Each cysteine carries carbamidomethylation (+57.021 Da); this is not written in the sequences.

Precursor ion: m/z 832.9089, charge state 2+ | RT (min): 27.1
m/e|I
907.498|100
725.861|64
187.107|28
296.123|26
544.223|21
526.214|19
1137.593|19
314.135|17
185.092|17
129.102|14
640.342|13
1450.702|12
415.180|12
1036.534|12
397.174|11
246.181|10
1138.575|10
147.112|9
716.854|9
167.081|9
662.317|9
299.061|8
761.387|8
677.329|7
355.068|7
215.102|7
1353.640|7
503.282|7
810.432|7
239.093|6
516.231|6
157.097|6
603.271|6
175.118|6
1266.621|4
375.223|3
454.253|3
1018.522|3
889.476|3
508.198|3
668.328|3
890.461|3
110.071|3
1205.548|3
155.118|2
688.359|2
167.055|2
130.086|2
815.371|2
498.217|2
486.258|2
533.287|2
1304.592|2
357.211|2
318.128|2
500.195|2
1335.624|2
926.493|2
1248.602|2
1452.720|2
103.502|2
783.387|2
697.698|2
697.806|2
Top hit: DVPSETEPGIHQEVK (prob. 0.99)
Modified residues: none
Monoisotopic mass: 1663.8053 Da
Explained intensity: 78%
Bonds covered: 12 of 14
Protein's organism: Homo sapiens
Neutral mass: 1663.803 Da
Ions assigned:
mz,ion
907.498,y8
725.861,y13²⁺
187.107,a2
296.123,int. PSE-H2O
544.223,int. PSETE
1137.593,y10
314.135,int. PSE
185.092,int. PS
129.102,y1-H2O
640.342,y5
1450.702,y13
415.180,int. PSET
1036.534,y9
246.181,y2
147.112,y1
716.854,y13-H2O²⁺
167.081,int. PS-H2O
677.329,y12²⁺
215.102,b2
1353.640,y12
503.282,y4
810.432,y7
157.097,int. PS-CO
1266.621,y11
375.223,y3
454.253,y8²⁺
1018.522,y9-H2O
889.476,y8-H2O
668.328,y12-H2O²⁺
890.461,y8-NH3
110.071,imm. H
130.086,y1-NH3
486.258,y4-NH3
357.211,y3-H2O
318.128,int. SET
1248.602,y11-H2O

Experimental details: The sample derives from Homo sapiens. The sample: material: ejaculated spermatozoa. Proteins were proteolysed with trypsin. Note that fragmentation was by HCD.